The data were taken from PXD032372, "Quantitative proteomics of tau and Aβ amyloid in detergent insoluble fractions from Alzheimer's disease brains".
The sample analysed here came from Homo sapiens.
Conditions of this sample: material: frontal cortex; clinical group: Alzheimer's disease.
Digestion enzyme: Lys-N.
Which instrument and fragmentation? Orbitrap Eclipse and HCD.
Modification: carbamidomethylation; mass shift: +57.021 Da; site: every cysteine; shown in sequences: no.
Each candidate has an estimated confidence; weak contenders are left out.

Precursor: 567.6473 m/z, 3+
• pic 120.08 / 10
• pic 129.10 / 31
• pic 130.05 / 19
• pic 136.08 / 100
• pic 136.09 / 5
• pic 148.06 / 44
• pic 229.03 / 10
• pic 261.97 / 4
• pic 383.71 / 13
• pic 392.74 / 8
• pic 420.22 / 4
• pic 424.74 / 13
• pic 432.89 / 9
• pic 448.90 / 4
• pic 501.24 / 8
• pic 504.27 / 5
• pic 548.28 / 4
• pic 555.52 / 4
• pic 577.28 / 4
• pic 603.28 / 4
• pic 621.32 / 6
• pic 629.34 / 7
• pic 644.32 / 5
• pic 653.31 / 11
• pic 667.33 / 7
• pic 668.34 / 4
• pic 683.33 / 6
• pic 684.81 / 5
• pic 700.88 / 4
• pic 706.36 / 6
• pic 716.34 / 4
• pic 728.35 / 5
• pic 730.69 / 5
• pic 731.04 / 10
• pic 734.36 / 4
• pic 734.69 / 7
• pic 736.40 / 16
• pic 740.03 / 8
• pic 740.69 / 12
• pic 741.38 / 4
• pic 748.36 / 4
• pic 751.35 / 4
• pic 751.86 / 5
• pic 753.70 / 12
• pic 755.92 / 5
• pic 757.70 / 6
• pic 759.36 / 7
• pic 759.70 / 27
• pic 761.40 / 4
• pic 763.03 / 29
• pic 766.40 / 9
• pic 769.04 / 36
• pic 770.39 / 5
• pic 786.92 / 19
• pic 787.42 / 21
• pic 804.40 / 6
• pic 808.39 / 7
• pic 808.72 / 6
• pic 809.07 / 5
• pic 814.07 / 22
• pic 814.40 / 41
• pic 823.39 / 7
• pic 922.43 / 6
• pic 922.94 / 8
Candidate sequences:
- KTALEEQLSRLQRE - 90%
Modified residues: none
Calculated monoisotopic mass: 1699.9217 Da
Explained intensity: 17%
Bonds covered: 4 of 13
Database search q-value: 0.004
Observed mass: 1699.920 Da
Order taken from the database: L4-R13
Assignments:
• pic 120.08 / 10 [unassigned]
• pic 129.10 / 31 [unassigned]
• pic 130.05 / 19 [y1-H2O]
• pic 136.08 / 100 [unassigned]
• pic 136.09 / 5 [unassigned]
• pic 148.06 / 44 [y1]
• pic 229.03 / 10 [unassigned]
• pic 261.97 / 4 [unassigned]
• pic 383.71 / 13 [unassigned]
• pic 392.74 / 8 [unassigned]
• pic 420.22 / 4 [unassigned]
• pic 424.74 / 13 [unassigned]
• pic 432.89 / 9 [unassigned]
• pic 448.90 / 4 [unassigned]
• pic 501.24 / 8 [unassigned]
• pic 504.27 / 5 [unassigned]
• pic 548.28 / 4 [unassigned]
• pic 555.52 / 4 [unassigned]
• pic 577.28 / 4 [unassigned]
• pic 603.28 / 4 [unassigned]
• pic 621.32 / 6 [unassigned]
• pic 629.34 / 7 [unassigned]
• pic 644.32 / 5 [unassigned]
• pic 653.31 / 11 [unassigned]
• pic 667.33 / 7 [unassigned]
• pic 668.34 / 4 [unassigned]
• pic 683.33 / 6 [unassigned]
• pic 684.81 / 5 [unassigned]
• pic 700.88 / 4 [y11^2]
• pic 706.36 / 6 [unassigned]
• pic 716.34 / 4 [unassigned]
• pic 728.35 / 5 [unassigned]
• pic 730.69 / 5 [unassigned]
• pic 731.04 / 10 [unassigned]
• pic 734.36 / 4 [unassigned]
• pic 734.69 / 7 [unassigned]
• pic 736.40 / 16 [y12^2]
• pic 740.03 / 8 [unassigned]
• pic 740.69 / 12 [unassigned]
• pic 741.38 / 4 [unassigned]
• pic 748.36 / 4 [unassigned]
• pic 751.35 / 4 [unassigned]
• pic 751.86 / 5 [unassigned]
• pic 753.70 / 12 [unassigned]
• pic 755.92 / 5 [unassigned]
• pic 757.70 / 6 [unassigned]
• pic 759.36 / 7 [unassigned]
• pic 759.70 / 27 [unassigned]
• pic 761.40 / 4 [unassigned]
• pic 763.03 / 29 [unassigned]
• pic 766.40 / 9 [unassigned]
• pic 769.04 / 36 [unassigned]
• pic 770.39 / 5 [unassigned]
• pic 786.92 / 19 [y13^2]
• pic 787.42 / 21 [y13^2 isotope]
• pic 804.40 / 6 [unassigned]
• pic 808.39 / 7 [unassigned]
• pic 808.72 / 6 [unassigned]
• pic 809.07 / 5 [unassigned]
• pic 814.07 / 22 [unassigned]
• pic 814.40 / 41 [unassigned]
• pic 823.39 / 7 [unassigned]
• pic 922.43 / 6 [unassigned]
• pic 922.94 / 8 [unassigned]